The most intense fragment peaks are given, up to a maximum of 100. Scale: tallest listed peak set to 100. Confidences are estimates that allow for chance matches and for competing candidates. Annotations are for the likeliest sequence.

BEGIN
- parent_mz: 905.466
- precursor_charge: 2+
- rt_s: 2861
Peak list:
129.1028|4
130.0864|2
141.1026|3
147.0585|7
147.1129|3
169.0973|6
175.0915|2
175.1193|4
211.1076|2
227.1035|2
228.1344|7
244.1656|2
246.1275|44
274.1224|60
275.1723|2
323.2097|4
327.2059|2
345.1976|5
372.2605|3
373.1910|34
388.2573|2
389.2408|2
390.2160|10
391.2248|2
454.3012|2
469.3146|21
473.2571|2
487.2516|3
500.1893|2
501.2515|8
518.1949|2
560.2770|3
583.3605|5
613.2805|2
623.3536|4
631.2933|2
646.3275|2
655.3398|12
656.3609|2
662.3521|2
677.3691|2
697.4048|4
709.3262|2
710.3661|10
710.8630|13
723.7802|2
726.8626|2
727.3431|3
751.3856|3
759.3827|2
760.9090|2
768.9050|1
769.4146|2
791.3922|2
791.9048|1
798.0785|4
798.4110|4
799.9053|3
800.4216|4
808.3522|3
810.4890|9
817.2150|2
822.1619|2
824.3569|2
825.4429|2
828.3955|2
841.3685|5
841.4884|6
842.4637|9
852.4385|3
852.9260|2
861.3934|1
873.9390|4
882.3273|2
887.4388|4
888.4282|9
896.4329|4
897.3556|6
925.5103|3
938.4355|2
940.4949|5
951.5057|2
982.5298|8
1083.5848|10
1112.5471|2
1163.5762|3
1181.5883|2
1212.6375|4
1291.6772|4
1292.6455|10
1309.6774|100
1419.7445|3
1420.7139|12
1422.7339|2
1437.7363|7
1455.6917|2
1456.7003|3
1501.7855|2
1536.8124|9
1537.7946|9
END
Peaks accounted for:
y1 +K: 147.1129
y3 +PK: 372.2605
y4 +P: 469.3146
y5 +N: 583.3605
y6 +N: 697.4048
y7 +L: 810.4890
y8 +D: 925.5103
y9 +G: 982.5298
y10 +T: 1083.5848
y11 +E: 1212.6375
y12 +P: 1309.6774
y12^2: 655.3398
y13 +Q: 1437.7363
y14 +V: 1536.8124
y14^2: 768.9050
b2 +C[+71.0371]V: 274.1224
b3 +V: 373.1910
b4 +Q: 501.2515
b6 +PE: 727.3431
b7 +T: 828.3955
y1-18: 129.1028
y1-17: 130.0864
y12-18: 1291.6772
y12-17: 1292.6455
y12-18^2: 646.3275
y13-18: 1419.7445
y13-17: 1420.7139
y13-18^2: 710.3661
y13-17^2: 710.8630
b6-18: 709.3262
a1: 147.0585
a2: 246.1275
a3: 345.1976
a4: 473.2571
internal PE: 227.1035
internal VQ: 228.1344
internal PPK: 323.2097
internal VVQ: 327.2059
internal PETGDL: 613.2805
Top candidate: C[+71.0371]VVQPETGDLNNPPKK
Match confidence: more likely than not
Observed mass: 1808.917 Da

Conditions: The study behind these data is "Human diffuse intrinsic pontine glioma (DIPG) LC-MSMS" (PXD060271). Species of origin: Homo sapiens. Recorded for this sample: material: cells; extract: anti-Flag immunoprecipitation. Protein cleavage by trypsin. MS2 spectra: HCD, acquired on Q Exactive HF.